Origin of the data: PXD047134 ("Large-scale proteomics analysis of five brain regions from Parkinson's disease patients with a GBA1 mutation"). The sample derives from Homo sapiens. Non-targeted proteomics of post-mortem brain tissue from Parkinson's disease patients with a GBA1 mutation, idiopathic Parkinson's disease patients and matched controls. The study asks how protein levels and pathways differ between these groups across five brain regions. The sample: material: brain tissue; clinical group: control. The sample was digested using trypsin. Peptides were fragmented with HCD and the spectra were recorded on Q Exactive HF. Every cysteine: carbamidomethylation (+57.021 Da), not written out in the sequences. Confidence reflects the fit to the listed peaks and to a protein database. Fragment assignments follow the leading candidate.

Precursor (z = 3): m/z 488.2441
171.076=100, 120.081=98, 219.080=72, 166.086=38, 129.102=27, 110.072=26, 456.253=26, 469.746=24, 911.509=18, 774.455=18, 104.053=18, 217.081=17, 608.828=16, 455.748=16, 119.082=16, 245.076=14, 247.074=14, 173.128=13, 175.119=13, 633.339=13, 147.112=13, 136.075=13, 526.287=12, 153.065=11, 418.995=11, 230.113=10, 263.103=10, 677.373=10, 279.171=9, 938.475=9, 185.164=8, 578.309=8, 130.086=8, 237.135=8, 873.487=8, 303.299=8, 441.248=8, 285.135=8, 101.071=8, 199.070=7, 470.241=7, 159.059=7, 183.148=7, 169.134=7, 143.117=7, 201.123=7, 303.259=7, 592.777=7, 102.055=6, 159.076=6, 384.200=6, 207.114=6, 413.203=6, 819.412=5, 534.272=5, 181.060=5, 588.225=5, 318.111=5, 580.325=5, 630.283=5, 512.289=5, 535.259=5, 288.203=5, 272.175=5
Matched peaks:
mz,ion
166.086,y1 +F
279.171,y2 +I
774.455,y6
911.509,y7 +H
456.253,y7++
608.828,y10++ +ASF
247.074,b2 +DM
318.111,b3 +A
592.777,b10++
219.080,a2
102.055,imm. E
104.053,imm. M
110.072,imm. H
120.081,imm. F
Candidates: {"DMASFHERPIIF": 0.99}
Molecular formula: C67H99N17O18S | Theoretical neutral mass: 1461.7075 Da | Precursor error: +2.0 ppm | Explained intensity: 40% | Bonds covered: 6 of 11 | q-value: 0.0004 | Neutral mass: 1461.710 Da | Residues whose order the peaks leave open: D1-M2, S4-F5, E7-I10